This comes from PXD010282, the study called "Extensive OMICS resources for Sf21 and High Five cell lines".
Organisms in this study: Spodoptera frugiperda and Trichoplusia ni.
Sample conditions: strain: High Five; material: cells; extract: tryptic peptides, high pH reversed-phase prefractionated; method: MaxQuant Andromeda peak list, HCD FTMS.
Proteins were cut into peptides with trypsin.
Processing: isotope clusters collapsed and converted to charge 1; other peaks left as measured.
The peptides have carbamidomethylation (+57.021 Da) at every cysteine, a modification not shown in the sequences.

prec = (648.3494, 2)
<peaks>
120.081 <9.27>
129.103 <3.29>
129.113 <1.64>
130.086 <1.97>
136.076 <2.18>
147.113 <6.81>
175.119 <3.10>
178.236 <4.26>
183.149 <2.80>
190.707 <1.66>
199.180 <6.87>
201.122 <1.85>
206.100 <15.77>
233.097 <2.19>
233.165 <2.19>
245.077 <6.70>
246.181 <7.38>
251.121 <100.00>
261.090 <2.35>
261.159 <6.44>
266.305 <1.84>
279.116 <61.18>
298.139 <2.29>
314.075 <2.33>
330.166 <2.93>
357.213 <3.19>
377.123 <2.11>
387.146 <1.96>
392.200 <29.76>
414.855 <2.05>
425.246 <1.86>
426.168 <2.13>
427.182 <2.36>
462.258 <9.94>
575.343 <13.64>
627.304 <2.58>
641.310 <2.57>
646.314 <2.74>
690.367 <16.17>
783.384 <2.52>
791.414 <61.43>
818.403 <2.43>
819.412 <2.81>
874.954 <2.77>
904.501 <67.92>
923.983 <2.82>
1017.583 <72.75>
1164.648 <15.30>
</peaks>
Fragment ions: {"y1+ +K": 147.113, "y2+ +V": 246.181, "y4+ +SE": 462.258, "y5+ +L": 575.343, "y6+ +N(deam)": 690.367, "y7+ +T": 791.414, "y8+ +L": 904.501, "y9+ +L": 1017.583, "y10+ +F": 1164.648, "b2+ +MF": 279.116, "b3+ +L": 392.200, "y1-H2O+": 129.103, "y1-NH3+": 130.086, "y3-H2O+": 357.213, "a2+": 251.121, "int. LS": 201.122, "int. FL-CO": 233.165, "int. FL": 261.159, "int. LTN(deam)": 330.166, "imm(F)": 120.081}
Candidates: {"MFLLTN(deam)LSEVK": "99%"}
Mods: deamidation on N6 | Calculated monoisotopic mass: 1294.6843 Da | Error: -0.0 ppm | Matched intensity: 85% | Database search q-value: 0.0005 | Organism: Trichoplusia ni